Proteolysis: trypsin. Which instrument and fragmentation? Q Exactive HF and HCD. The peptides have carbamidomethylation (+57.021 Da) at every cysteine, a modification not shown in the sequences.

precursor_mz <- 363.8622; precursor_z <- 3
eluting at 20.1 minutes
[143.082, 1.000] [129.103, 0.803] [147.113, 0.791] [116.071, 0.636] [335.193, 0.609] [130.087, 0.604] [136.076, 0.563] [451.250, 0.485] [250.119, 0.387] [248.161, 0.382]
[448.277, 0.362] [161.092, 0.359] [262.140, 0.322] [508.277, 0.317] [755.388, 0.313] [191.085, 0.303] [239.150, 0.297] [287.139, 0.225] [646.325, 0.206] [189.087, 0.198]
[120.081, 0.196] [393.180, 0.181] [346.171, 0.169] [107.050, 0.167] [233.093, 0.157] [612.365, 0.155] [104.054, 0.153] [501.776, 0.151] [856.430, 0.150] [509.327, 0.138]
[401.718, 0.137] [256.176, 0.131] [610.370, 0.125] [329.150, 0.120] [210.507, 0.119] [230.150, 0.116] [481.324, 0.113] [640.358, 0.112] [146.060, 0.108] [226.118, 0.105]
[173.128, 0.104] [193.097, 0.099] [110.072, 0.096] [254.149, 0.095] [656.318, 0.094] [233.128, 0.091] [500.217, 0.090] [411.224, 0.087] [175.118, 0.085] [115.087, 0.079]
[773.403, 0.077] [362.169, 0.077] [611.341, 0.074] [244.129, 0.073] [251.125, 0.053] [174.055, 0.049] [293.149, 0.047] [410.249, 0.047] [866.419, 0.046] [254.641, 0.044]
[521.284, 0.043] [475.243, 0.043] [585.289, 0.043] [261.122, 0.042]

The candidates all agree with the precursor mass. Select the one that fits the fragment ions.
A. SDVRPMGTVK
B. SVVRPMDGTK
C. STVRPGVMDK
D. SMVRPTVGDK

STVRPGVMDK, choice C.

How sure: confident, 99%
Fragment annotation: 104.054 = immonium M; 129.103 = y1-H2O; 130.087 = y1-NH3; 147.113 = y1; 161.092 = a2; 189.087 = b2; 244.129 = y2-H2O; 254.149 = internal-PGV; 262.140 = y2; 393.180 = y3; 401.718 = y7^2; 410.249 = internal-VRPG; 451.250 = y8^2; 500.217 = internal-PGVMD; 501.776 = y9^2; 646.325 = y6